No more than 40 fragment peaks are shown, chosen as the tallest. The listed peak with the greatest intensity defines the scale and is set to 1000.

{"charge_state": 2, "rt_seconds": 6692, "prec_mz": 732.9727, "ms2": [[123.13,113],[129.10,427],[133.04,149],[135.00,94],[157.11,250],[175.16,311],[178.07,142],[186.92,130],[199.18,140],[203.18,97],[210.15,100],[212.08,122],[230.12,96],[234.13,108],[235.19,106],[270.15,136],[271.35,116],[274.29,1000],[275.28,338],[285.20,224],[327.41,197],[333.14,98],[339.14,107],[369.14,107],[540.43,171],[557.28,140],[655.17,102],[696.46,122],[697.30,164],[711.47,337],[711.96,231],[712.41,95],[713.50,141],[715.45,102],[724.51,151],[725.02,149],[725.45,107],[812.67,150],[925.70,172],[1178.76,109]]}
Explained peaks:
- y1 +R, 175.16
- y6, 713.50
- y7 +V, 812.67
- y8 +L, 925.70
- y12^2, 655.17
- b1 +(carb)-L, 157.11
- b2 +L, 270.15
- b3 +G, 327.41
- b5 +NV, 540.43
- y6-17, 696.46
- y11-17, 1178.76
- a1, 129.10
Suggested sequence: (carb)-LLGNVLVVVLARR
Conf.: probable, 90%
Modifications: carbamylation on the N-terminus; Theoretical neutral mass: 1463.9300 Da; Neutral mass: 1463.931 Da

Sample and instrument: For digestion, trypsin was used. Fragmentation | HCD. Fragment tolerance: 0.5 m/z.